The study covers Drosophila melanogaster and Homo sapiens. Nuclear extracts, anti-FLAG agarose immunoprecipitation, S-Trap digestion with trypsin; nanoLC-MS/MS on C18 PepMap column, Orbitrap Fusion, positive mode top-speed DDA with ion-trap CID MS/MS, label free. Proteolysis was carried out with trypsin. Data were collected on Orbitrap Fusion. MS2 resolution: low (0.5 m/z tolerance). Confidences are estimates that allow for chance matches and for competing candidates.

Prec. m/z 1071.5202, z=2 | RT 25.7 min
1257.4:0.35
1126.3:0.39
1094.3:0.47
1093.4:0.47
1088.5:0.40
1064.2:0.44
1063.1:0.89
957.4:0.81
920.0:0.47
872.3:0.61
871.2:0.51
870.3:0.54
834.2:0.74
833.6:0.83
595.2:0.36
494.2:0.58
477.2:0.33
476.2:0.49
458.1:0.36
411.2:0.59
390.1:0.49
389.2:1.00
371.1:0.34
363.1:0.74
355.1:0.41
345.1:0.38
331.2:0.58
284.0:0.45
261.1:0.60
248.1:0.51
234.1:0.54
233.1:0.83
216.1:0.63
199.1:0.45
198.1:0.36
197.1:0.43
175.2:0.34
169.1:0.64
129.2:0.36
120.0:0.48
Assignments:
120.0 immonium F
233.1 a2
248.1 y2
261.1 b2
363.1 y3
371.1 b3-H2O
389.2 b3
458.1 b4-H2O
476.2 b4
494.2 y4
595.2 y5
870.3 y8
957.4 y9
Rank 1: LFQSPVVDGELSSSTTMDTK
Confidence in the match: good, 90%
Chemical formula: C91H148N22O35S
Theoretical neutral mass: 2141.0198 Da
Error: +2.8 ppm
Bonds covered: 9 of 19
Protein match: YEATS domain-containing protein 4 (Gas41, Q9VM63)
Location: 116-135
Order not shown by the fragments: L1-F2, P5-L11, S13-T15, T19-K20